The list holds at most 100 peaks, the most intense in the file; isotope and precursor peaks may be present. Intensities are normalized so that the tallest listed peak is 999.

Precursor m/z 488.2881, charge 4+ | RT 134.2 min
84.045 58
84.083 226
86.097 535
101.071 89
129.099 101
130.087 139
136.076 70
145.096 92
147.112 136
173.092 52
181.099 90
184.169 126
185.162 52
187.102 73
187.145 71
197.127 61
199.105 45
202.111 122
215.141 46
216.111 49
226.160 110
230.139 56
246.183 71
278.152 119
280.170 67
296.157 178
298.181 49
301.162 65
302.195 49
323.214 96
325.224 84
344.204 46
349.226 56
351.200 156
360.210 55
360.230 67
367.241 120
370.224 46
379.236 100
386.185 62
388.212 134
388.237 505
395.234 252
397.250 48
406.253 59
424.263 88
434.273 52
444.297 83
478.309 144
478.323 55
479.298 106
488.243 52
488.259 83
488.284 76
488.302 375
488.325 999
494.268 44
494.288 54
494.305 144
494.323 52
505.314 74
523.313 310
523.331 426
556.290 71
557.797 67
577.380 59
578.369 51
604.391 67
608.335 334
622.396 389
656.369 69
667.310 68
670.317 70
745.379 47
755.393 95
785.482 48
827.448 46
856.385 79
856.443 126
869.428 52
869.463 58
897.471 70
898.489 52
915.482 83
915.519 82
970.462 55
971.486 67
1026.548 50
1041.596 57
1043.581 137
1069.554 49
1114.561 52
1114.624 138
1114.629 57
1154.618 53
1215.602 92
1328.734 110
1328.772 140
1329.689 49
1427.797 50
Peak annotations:
- y1, 147.112
- y2, 246.183
- y3, 360.230
- y6, 745.379
- y8, 915.519
- y9, 1043.581
- y10, 1114.624
- y10++, 557.797
- y11++, 608.335
- y12, 1328.734
- y13, 1427.797
- b2, 226.160
- b3, 323.214
- b4, 424.263
- b5, 523.331
- b6, 622.396
- y1-NH3, 130.087
- y7-NH3, 827.448
- y8-H2O, 897.471
- y8-NH3, 898.489
- y9-NH3, 1026.548
- y12-NH3++, 656.369
- b4-H2O, 406.253
- b5-H2O, 505.314
- b6-H2O, 604.391
- parent++++, 488.284
- internal-PTV-H2O, 280.170
- internal-PTV, 298.181
- internal-VRN, 370.224
- internal-RND, 386.185
- internal-PPTV, 395.234
- internal-PTVV, 397.250
- internal-PPTVV, 494.305
- imm(Q-NH3), 84.045
- imm(K-NH3), 84.083
- imm(L/I), 86.097
- imm(Q), 101.071
Best hit: KPPTVVITAQAVRNDNVK
Match probability: 99%
Chemical formula: C85H148N26O26 | Calculated mass: 1949.1058 Da | Explained intensity: 41% | Order taken from the database: K1-P2, A11-V12, R13-D15

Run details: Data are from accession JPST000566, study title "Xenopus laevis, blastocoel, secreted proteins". Material from Xenopus laevis was analysed. Digestion: trypsin.